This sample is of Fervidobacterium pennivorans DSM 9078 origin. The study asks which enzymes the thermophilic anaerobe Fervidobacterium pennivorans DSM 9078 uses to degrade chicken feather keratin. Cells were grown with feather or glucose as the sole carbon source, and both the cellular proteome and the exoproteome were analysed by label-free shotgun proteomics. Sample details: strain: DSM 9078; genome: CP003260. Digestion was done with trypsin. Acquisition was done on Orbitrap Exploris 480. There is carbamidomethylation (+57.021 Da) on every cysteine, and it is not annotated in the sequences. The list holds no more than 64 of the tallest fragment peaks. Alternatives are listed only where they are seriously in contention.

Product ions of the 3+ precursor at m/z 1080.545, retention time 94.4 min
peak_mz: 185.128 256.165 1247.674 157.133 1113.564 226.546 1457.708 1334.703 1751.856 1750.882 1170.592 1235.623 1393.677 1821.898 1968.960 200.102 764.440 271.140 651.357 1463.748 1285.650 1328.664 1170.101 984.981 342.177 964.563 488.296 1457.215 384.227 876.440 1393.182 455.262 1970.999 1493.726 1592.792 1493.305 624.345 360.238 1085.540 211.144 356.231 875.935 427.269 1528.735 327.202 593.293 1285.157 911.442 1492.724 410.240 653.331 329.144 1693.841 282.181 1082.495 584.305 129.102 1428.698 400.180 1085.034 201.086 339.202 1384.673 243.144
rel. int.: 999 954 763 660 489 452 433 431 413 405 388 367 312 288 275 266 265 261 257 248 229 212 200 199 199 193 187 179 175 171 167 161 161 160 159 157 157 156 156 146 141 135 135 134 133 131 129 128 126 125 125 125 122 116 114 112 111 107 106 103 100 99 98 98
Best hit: ALAAGAESVMLGSIFAGTEESPGETVLYQGRK
Probability correct: 99%
Other possibilities: n/a
Mods: none; Cleavages seen: 24 of 31; Source protein: Inosine-5'-monophosphate dehydrogenase (guaB, H9UAF1); Organism: Fervidobacterium pennivorans; Precursor neutral mass: 3238.613 Da; Order not fixed by the main ion series: A1-L2, S13-I14, P22-E24, T25-V26, G30-K32
Annotated peaks:
360.24  y3
488.30  y4
651.36  y5
764.44  y6
964.56  y8
1247.67  y11
624.35  y11²⁺
1334.70  y12
1463.75  y13
1592.79  y14
1693.84  y15
1750.88  y16
875.94  y16²⁺
1821.90  y17
911.44  y17²⁺
1968.96  y18
984.98  y18²⁺
1085.03  y20²⁺
1113.56  y21²⁺
1170.10  y22²⁺
1235.62  y23²⁺
1285.16  y24²⁺
1328.66  y25²⁺
1393.18  y26²⁺
1428.70  y27²⁺
1457.22  y28²⁺
1492.72  y29²⁺
185.13  b2
256.17  b3
327.20  b4
384.23  b5
455.26  b6
584.31  b7
129.10  y1-H2O
1384.67  y26-NH3²⁺
653.33  b8-H2O
157.13  a2
356.23  a5
427.27  a6
200.10  internal AAG
201.09  internal AE
271.14  internal AAGA
329.14  internal AGAE
876.44  y16²⁺+i
1085.54  y20²⁺+i
1285.65  y24²⁺+i
1393.68  y26²⁺+i
1457.71  y28²⁺+i